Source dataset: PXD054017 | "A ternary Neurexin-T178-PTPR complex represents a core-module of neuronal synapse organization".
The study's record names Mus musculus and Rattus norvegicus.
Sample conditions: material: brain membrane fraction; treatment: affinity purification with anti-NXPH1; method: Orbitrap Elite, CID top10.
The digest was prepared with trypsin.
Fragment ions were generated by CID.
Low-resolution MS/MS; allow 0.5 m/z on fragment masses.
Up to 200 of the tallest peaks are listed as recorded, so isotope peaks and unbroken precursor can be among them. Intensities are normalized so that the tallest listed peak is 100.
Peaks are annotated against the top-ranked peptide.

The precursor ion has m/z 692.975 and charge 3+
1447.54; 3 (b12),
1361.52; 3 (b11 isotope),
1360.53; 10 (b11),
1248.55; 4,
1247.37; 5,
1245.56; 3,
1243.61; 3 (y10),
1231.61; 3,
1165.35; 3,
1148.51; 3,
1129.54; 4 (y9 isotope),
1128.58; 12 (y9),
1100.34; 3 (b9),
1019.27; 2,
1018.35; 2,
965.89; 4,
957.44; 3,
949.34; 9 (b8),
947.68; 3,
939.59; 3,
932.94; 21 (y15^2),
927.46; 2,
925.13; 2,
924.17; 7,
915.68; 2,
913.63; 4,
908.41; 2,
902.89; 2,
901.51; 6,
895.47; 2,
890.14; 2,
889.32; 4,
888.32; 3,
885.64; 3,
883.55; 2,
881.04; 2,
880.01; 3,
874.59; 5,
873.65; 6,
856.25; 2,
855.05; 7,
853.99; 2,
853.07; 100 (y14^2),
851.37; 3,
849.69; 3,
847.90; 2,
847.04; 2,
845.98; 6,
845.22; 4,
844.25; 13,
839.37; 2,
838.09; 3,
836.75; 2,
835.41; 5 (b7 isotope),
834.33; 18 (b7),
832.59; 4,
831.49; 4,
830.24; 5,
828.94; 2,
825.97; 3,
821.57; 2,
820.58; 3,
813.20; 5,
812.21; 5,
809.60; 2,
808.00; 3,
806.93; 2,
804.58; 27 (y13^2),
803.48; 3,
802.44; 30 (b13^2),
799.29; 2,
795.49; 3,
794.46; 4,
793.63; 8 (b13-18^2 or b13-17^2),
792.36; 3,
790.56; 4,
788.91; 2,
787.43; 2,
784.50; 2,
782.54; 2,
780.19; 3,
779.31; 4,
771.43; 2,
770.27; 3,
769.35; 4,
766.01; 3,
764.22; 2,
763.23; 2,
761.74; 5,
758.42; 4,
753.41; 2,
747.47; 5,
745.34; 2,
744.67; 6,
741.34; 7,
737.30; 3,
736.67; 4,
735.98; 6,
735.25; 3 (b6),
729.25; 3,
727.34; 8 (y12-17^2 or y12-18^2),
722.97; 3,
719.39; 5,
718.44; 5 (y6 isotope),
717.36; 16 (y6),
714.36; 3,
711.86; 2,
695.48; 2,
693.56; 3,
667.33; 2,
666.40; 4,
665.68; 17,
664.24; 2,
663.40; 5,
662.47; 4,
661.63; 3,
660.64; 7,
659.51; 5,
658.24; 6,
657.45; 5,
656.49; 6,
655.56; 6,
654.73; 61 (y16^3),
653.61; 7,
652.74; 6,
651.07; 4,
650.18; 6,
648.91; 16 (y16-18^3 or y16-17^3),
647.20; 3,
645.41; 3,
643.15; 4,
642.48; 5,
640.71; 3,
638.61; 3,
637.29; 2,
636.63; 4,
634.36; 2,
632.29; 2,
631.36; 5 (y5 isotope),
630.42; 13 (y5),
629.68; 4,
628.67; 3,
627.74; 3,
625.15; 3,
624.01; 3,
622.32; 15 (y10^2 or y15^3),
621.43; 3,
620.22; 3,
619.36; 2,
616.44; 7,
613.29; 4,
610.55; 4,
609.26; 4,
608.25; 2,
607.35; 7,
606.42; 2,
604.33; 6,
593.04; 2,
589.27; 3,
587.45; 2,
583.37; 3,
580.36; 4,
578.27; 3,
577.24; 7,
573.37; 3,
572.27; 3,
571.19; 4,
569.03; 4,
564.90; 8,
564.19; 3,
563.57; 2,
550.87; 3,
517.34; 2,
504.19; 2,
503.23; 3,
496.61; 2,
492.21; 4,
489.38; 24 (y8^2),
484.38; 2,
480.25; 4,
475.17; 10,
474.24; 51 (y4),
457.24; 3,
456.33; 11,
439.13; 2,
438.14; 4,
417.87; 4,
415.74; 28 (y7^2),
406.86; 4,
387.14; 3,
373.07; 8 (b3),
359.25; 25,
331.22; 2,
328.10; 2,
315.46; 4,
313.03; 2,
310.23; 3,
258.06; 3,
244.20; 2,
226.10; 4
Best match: DPC[Carbamidomethyl]PHQVDC[Trioxidation]FLSRPTEK (good)
Modifications: carbamidomethylation on C3 and trioxidation on C9
Theoretical neutral mass: 2075.9041 Da
Backbone bonds with an ion: 12 of 16